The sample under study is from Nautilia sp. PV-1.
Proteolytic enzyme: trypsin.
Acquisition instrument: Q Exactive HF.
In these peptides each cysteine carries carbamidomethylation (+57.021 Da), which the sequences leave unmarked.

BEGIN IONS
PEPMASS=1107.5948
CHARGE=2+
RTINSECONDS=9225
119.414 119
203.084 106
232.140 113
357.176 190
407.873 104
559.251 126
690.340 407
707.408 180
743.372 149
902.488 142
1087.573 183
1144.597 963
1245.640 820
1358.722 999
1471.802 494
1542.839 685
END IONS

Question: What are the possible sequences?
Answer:
1) AMLQDIAILTGGQVISEELGR - high, 99%

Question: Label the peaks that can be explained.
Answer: [(1358.72, "y13"), (1144.60, "y11"), (1245.64, "y12"), (1542.84, "y15"), (1471.80, "y14"), (690.34, "y6"), (357.18, "int(LQD)"), (1087.57, "y10"), (743.37, "b7"), (902.49, "y8"), (559.25, "b5"), (232.14, "y2"), (203.08, "b2")]

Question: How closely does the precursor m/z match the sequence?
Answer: The theoretical value, m/z 1107.5936, yields a relative error of +1.1 ppm.